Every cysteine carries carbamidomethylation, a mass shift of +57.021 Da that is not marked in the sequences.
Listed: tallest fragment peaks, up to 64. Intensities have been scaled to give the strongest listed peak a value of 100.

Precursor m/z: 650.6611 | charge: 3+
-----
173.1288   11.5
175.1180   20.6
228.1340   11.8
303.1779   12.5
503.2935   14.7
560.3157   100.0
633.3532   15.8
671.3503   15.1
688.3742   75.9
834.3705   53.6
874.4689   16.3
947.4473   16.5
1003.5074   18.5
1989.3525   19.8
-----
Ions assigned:
y5: 560.3157
y6: 688.3742
b8: 834.3705
y1: 175.1180
y9: 1003.5074
b9: 947.4473
y8: 874.4689
y6-NH3: 671.3503
y4: 503.2935
y2: 303.1779
VQ internal: 228.1340
First choice: GRFPSSSDLESVQGSIQR (confidence 0.90)
Modifications: none
Formula: C81H132N26O30
Matched intensity: 88%
Cleavages seen: 8 of 17
Neutral mass: 1948.961 Da
Residues the ladder does not order: G1-D8, S11-V12, S15-I16

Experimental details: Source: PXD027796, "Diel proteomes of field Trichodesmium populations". Protease: trypsin. The experiment used Q Exactive HF as its mass spectrometer.